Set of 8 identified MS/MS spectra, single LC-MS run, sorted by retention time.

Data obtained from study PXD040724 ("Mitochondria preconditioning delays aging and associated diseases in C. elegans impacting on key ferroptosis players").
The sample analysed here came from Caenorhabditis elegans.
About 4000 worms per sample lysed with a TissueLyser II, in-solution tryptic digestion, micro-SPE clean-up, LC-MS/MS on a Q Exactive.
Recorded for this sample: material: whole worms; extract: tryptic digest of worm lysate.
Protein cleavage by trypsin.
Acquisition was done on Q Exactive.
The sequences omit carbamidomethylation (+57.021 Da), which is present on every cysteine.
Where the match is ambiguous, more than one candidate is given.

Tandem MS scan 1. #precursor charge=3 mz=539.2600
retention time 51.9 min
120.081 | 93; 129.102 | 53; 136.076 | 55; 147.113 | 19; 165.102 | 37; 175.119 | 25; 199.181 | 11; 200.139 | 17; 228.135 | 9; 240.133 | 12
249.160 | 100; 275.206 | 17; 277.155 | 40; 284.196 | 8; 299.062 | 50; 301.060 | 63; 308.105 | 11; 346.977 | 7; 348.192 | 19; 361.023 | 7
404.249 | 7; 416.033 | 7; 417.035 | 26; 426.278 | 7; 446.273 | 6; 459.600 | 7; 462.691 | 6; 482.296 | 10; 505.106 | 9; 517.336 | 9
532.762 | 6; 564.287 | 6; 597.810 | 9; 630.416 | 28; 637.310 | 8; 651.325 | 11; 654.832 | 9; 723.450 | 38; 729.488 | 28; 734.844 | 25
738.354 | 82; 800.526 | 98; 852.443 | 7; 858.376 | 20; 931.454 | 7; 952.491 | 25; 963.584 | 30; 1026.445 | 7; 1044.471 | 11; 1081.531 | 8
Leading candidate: FCNLETISSTCKR - 0.99
Elemental formula: C66H110N20O23S2 | Precursor mass error: +5.4 ppm
Peak assignments:
  120.081 imm. F
  738.354 y6
  952.491 y8
  734.844 y12++
  175.119 y1
  308.105 b2
  651.325 y5
  654.832 y11++
  597.810 y10++
  1081.531 y9
  564.287 y4
  532.762 y9-NH3++

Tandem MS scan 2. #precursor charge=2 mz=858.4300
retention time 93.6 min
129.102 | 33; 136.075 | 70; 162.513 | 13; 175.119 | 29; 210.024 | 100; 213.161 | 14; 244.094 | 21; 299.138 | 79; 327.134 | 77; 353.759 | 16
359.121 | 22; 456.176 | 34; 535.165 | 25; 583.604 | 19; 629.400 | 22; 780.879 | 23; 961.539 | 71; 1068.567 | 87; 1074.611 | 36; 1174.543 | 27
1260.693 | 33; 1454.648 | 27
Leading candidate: YYEWLNESVSGIKK - 0.90
Elemental formula: C80H118N18O24 | Precursor mass error: -6.5 ppm
Peak assignments:
  299.138 a2
  327.134 b2
  136.075 imm. Y
  1074.611 y10
  456.176 b3
  1260.693 y11
  129.102 y1-H2O
  244.094 int(NE)

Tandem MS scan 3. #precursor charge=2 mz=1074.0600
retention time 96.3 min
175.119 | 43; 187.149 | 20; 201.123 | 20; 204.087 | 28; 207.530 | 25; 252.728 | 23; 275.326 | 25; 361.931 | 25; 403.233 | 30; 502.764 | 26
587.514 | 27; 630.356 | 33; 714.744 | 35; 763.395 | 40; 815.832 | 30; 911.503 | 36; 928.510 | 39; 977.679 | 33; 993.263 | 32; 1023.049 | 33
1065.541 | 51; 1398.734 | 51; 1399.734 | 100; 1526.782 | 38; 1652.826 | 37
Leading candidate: TVEQYKNELNGQLQVLDR - 0.90
Elemental formula: C92H151N27O32 | Precursor mass error: +1.7 ppm
Peak assignments:
  1398.734 y12
  1065.541 precursor-NH3++
  175.119 y1
  928.510 y8
  911.503 y8-NH3
  630.356 y5
  403.233 y3
  201.123 b2

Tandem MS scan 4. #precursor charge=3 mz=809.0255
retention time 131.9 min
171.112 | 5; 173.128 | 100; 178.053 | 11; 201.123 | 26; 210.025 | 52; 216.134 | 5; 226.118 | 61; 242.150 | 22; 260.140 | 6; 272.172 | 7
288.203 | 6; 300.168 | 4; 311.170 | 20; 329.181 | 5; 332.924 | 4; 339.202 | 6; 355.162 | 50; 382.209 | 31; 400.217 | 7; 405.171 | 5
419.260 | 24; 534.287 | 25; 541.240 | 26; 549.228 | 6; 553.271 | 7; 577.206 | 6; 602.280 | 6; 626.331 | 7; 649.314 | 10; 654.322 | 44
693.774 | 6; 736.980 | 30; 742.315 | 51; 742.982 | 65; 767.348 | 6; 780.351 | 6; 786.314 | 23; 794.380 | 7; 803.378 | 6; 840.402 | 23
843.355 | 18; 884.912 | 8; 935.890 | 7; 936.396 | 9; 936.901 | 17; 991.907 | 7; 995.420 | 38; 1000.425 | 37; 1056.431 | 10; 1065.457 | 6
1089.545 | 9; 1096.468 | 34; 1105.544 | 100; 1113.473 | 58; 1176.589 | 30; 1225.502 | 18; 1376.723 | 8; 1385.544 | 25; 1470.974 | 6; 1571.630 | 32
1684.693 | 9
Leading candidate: SLPQEWLWCETWCDDGSKK - 0.98
Elemental formula: C107H153N27O34S2 | Precursor mass error: +1.3 ppm
Peak assignments:
  173.128 a2
  742.315 y17+++
  355.162 int(PQE)
  654.322 int(PQEWL)
  995.420 y8
  1000.425 y15++
  1096.468 y9
  1571.630 y12
  201.123 b2
  541.240 int(PQEW)
  1385.544 y11
  534.287 y5
  419.260 y4
  840.402 int(PQEWLW)
  786.314 y12++
  1225.502 y10
  936.901 y14++ iso2
  649.314 y6
  936.396 y14++ iso1
  1684.693 y13
  935.890 y14++
  991.907 y15-NH3++
  577.206 int(WCET)
  339.202 int(LPQ)
  405.171 y7++

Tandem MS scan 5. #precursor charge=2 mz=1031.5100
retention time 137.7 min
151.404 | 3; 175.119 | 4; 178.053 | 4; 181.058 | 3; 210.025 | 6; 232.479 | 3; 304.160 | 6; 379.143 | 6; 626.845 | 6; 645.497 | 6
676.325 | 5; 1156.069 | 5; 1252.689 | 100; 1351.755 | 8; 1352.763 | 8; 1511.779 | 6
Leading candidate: TACFACVPPLVVASGIDER - 0.90
Elemental formula: C89H144N24O28S2 | Precursor mass error: +1.5 ppm
Peak assignments:
  1252.689 y12
  1352.763 y13 iso1
  1351.755 y13
  1511.779 y14
  626.845 y12++
  304.160 y2
  379.143 int(ACF)
  676.325 y6
  175.119 y1

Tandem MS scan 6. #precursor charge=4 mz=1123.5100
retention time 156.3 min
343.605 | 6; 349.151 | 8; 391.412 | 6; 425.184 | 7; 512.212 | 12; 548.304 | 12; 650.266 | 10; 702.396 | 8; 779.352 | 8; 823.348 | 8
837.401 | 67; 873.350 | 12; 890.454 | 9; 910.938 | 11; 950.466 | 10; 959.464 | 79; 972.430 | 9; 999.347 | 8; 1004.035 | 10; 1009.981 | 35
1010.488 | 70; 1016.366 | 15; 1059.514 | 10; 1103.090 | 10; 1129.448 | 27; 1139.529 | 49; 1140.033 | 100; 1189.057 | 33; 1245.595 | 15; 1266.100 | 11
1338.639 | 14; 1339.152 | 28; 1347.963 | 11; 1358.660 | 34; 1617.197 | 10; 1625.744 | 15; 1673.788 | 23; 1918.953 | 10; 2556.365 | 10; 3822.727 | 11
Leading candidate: SFNYMDEEIINSDEQGELVCVTPFPSMPSHFLNDTDGKK - 0.90
Elemental formula: C195H292N48O68S3 | Precursor mass error: +1.8 ppm
Peak assignments:
  1140.033 y20++ iso1
  959.464 y17++
  1010.488 y18++ iso1
  837.401 y15++
  1139.529 y20++
  1009.981 y18++
  1358.660 y12
  1189.057 y21++
  1339.152 y24++ iso1
  1129.448 b9
  1673.788 y15
  1245.595 y22++
  1016.366 b8
  1338.639 y24++
  512.212 b4
  548.304 y5
  910.938 y16++
  1059.514 y19++
  950.466 y17-H2O++
  890.454 y8
  999.347 b8-NH3
  349.151 b3

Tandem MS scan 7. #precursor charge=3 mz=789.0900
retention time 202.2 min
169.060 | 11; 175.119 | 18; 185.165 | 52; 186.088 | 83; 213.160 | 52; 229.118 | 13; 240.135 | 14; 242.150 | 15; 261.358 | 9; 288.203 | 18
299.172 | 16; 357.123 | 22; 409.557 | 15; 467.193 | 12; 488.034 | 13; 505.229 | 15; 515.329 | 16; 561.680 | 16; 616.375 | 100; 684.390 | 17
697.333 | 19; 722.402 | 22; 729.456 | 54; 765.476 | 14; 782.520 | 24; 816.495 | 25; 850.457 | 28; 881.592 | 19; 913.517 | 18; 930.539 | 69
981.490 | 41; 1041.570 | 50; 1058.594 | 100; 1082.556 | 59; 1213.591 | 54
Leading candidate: IVASVVDVQQLMTMQFDSLIK - 0.90
Elemental formula: C105H177N25O32S2 | Precursor mass error: +2.1 ppm
Peak assignments:
  1082.556 y9
  1213.591 y10
  185.165 a2
  213.160 b2
  981.490 y8
  850.457 y7
  722.402 y6
  684.390 b7
Likely also present: GQLQYVEIFDIGANSITNILR/3 at m/z 788.76, with y1 175.119, b2 186.088, y2 288.203, b3 299.172, y4 515.329, y5 616.375, y6 729.456, y7 816.495, y8 930.539, y10 1058.594

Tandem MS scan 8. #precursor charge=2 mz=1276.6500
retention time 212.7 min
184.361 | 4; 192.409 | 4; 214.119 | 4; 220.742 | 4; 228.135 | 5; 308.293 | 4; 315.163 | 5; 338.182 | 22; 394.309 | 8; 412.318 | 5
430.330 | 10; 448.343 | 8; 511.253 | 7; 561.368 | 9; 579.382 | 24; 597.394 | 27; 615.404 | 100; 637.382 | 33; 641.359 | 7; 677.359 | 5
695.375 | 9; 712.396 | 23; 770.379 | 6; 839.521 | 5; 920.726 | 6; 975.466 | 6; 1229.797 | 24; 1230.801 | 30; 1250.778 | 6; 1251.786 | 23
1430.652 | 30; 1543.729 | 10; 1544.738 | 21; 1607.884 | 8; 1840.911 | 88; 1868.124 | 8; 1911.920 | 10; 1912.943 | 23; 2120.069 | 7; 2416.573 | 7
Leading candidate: VNISNLAPTVISSDLEELFGDYR - 0.90
Elemental formula: C113H178N28O39 | Precursor mass error: +1.9 ppm
Peak assignments:
  1840.911 y16
  1430.652 y12
  712.396 b7
  338.182 y2
  1911.920 y17
  1543.729 y13
  695.375 b7-NH3
  641.359 b6
  511.253 b5-NH3
  770.379 y6
  315.163 int(NIS)
  214.119 b2